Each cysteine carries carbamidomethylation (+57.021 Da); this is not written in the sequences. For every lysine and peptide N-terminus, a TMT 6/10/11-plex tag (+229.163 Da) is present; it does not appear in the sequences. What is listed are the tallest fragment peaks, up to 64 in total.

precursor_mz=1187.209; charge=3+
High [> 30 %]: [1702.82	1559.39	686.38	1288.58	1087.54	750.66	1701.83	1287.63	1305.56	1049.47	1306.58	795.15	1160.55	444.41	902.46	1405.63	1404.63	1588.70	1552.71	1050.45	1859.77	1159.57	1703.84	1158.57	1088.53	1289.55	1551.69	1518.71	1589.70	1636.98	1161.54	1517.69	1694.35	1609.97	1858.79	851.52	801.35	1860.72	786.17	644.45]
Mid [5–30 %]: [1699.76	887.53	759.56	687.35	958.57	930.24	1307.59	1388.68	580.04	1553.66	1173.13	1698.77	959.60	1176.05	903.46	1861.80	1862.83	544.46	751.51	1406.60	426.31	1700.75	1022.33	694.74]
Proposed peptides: {"LTPGCEAEAETEAICFFVQQFTDMEHNR": "99%"}
Calculated monoisotopic mass: 3558.6057 Da | Matched intensity: 59% | Backbone bonds with an ion: 18 of 27 | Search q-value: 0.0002 | Organism: Homo sapiens
Fragment assignments: {"y3 or b2-H2O": 426.31, "b2": 444.41, "b8^2": 544.46, "b9^2": 580.04, "y5": 686.38, "y5+i": 687.35, "b12^2": 759.56, "y6": 801.35, "b14^2": 851.52, "b6": 887.53, "y7": 902.46, "y7+i": 903.46, "y14^2": 930.24, "b7": 958.57, "y16^2": 1022.33, "y8": 1049.47, "y8+i": 1050.45, "b8": 1087.54, "b8+i": 1088.53, "b9": 1158.57, "b10": 1287.63, "y10": 1305.56, "y10+i": 1306.58, "b11": 1388.68, "y11": 1404.63, "y11+i": 1405.63, "b12": 1517.69, "b12+i": 1518.71, "y12": 1551.69, "y12+i": 1552.71, "b13": 1588.70, "b13+i": 1589.70, "y13": 1698.77, "y13+i": 1699.76, "b14": 1701.83, "y14": 1858.79, "y14+i": 1859.77}

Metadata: The analysed material came from Homo sapiens. The peptides result from digestion with trypsin. The peptide ions were fragmented by CID; the mass spectrometer was Orbitrap Fusion Lumos. Expect fragment mass errors of up to 0.5 m/z.